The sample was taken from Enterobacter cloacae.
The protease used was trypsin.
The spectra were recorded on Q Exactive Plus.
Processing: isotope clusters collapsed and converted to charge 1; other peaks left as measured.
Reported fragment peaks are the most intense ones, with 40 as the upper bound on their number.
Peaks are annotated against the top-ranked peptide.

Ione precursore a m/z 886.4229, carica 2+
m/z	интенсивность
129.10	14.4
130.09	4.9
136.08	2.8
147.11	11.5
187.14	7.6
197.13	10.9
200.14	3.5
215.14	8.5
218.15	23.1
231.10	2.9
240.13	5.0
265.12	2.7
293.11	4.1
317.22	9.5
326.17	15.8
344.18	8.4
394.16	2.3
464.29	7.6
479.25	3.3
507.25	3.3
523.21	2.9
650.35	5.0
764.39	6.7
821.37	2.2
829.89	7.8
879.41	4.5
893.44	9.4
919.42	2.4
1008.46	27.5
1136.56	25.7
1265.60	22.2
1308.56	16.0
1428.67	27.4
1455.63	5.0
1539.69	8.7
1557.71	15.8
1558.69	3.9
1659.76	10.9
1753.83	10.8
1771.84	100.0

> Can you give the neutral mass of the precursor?
1770.831 Da = 2 × (m/z − 1.00728).

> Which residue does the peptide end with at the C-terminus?
Lysine, K.

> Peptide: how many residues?
15 residues in total.

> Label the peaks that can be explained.
147.11 y1 | 218.15 y2 | 317.22 y3 | 464.29 y4 | 650.35 y6 | 893.44 y8 | 1136.56 y10 | 1265.60 y11 | 1428.67 y12 | 1557.71 y13 | 829.89 y14^2+ | 215.14 b2 | 344.18 b3 | 507.25 b4 | 879.41 b7 | 1008.46 b8 | 1308.56 b11 | 1455.63 b12 | 129.10 y1-H2O | 130.09 y1-NH3 | 200.14 y2-H2O | 1539.69 y13-H2O | 821.37 y14-NH3^2+ | 197.13 b2-H2O | 326.17 b3-H2O | 187.14 a2 | 479.25 a4 | 1771.84 precursor | 231.10 internal TE | 265.12 internal EY-CO | 293.11 internal EY | 394.16 internal TEY | 523.21 internal TEYE | 136.08 imm(Y)

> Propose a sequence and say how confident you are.
1. ITEYEKDENGEFVAK (prob. 99%)